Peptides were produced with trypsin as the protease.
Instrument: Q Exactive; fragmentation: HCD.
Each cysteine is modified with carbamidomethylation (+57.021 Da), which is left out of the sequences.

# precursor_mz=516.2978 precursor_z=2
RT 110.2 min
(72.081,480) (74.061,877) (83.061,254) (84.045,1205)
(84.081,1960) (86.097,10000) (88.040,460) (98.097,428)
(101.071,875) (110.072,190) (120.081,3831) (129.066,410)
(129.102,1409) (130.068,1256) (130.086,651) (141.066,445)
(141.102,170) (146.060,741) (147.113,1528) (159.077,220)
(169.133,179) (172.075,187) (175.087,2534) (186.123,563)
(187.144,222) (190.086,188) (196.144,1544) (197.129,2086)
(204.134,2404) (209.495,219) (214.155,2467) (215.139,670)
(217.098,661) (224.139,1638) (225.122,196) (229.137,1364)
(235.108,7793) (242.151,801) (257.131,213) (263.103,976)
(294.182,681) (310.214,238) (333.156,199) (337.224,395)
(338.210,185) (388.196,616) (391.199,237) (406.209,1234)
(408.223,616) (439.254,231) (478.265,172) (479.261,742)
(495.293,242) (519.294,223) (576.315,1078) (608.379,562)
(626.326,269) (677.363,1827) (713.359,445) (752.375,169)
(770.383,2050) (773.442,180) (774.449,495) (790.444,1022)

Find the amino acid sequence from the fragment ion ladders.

Precursor m/z 516.2978, charge 2+, neutral mass 1030.581 Da.

From the C-terminus, the y series, with water plus one proton (19.018) as its origin:
y1 147.113: +128.095 = K
y2 204.134: +57.021 = G
y? 406.209: +202.075 = possibly A + M, or D + S (order not shown)
y? 519.294: +113.085 = L/I
y? 576.315: +57.021 = G
y? 677.363: +101.048 = T
y? 790.444: +113.081 = L/I
The whole peptide (MH+) lies 241.14 above the last y ion, matching possibly L/I + Q (order not shown)

Putting the steps together: [241.14 Da]LTGL[202.075 Da]GK. This is not a full sequence. I and L are not distinguished.

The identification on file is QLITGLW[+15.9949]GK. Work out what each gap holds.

QL accounts for the 241.14 gap (calc. 241.143).
W[+15.9949] accounts for the 202.075 gap (calc. 202.074).
The whole peptide comes to 1030.581 Da, against 1030.581 measured.

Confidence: highly likely
Identified fragments: y1+ = 147.113, y2+ = 204.134, y3+ = 406.209, y4+ = 519.294, y5+ = 576.315, y6+ = 677.363, y7+ = 790.444, b2+ = 242.151, y1-H2O+ = 129.102, y1-NH3+ = 130.086, y2-H2O+ = 186.123, y3-H2O+ = 388.196, b2-H2O+ = 224.139, b2-NH3+ = 225.122, b3-H2O+ = 337.224, b3-NH3+ = 338.210, b4-NH3+ = 439.254, b5-H2O+ = 495.293, b6-H2O+ = 608.379, a1+ = 101.071, a2+ = 214.155, TG-H2O internal = 141.066, TG internal = 159.077, IT-CO internal = 187.144, IT-H2O internal = 197.129, IT internal = 215.139, immonium T = 74.061, immonium Q-NH3 = 84.045, immonium K-NH3 = 84.081, immonium L/I = 86.097